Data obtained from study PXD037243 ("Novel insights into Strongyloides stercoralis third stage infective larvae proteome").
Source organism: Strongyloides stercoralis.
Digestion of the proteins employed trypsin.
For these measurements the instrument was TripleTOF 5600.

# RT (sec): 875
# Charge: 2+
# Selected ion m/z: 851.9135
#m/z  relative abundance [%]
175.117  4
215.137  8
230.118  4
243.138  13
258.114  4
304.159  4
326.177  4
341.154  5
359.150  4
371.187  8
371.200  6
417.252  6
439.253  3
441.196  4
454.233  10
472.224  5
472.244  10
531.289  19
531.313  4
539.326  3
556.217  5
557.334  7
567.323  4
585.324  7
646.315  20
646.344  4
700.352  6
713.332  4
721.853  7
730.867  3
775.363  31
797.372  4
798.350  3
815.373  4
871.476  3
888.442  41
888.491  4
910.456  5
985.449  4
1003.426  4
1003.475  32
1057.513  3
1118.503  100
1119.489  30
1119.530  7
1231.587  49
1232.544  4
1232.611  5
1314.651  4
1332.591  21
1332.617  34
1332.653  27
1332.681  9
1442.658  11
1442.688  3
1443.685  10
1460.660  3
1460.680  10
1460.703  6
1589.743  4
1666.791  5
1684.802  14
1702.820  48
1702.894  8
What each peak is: 175.12 y1; 304.16 y2; 417.25 y3; 531.29 y4; 646.32 y5; 775.36 y6; 888.44 y7; 1003.48 y8; 1118.50 y9; 1231.59 y10; 1332.62 y11; 1460.68 y12; 1589.74 y13; 243.14 b2; 371.19 b3; 472.24 b4; 585.32 b5; 700.35 b6; 815.37 b7; 1057.51 b9; 985.45 y8-H2O; 1442.69 y12-H2O; 1443.69 y12-NH3; 721.85 y12-H2O++; 454.23 b4-H2O; 567.32 b5-H2O; 797.37 b7-H2O; 798.35 b7-NH3; 910.46 b8-H2O; 215.14 a2; 557.33 a5; 1702.82 precursor
Peptide call: LEQTLDDLEDNLER - 99%
Modified residues: none
Formula: C70H115N19O30
Theoretical neutral mass: 1701.8057 Da
Error: +3.9 ppm
Backbone bonds with an ion: 13 of 13
Order taken from the database: none